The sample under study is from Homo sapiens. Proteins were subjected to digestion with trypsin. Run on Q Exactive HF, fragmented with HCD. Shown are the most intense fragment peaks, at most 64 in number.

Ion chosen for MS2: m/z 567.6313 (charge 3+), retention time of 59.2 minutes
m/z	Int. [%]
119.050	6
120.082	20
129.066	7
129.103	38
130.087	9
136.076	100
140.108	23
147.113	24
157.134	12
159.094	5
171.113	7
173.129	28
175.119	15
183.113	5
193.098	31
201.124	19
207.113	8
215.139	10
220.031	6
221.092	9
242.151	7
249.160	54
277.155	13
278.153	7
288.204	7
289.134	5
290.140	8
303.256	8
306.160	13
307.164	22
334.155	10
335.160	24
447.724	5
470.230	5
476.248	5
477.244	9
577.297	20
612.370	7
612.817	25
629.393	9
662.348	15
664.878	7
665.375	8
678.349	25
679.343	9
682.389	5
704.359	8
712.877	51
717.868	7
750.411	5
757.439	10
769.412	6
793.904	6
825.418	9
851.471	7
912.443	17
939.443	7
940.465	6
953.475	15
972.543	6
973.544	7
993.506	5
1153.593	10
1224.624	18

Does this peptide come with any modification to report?
Negative.

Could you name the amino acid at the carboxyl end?
Lysine (K)

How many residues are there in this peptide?
Length: 15 residues.

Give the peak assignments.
{"147.113": "y1", "278.153": "y2", "953.475": "y8", "477.244": "y8^2+", "1153.593": "y10", "577.297": "y10^2+", "1224.624": "y11", "612.817": "y11^2+", "662.348": "y12^2+", "712.877": "y13^2+", "769.412": "y14^2+", "277.155": "b2", "129.103": "y1-H2O", "130.087": "y1-NH3", "704.359": "y13-NH3^2+", "249.160": "a2", "171.113": "internal VA", "173.129": "internal TV-CO", "183.113": "internal TV-H2O", "201.124": "internal TV", "215.139": "internal LT", "120.082": "Imm-F", "136.076": "Imm-Y"}

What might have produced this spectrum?
YLTVATVFRGPMSMK (confidence 99%)

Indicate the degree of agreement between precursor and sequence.
The theoretical value, m/z 567.6336, yields a relative error of -4.1 ppm.

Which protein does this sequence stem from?
Tubulin beta-6 chain (TUBB6, Q9BUF5), residues 310 to 324.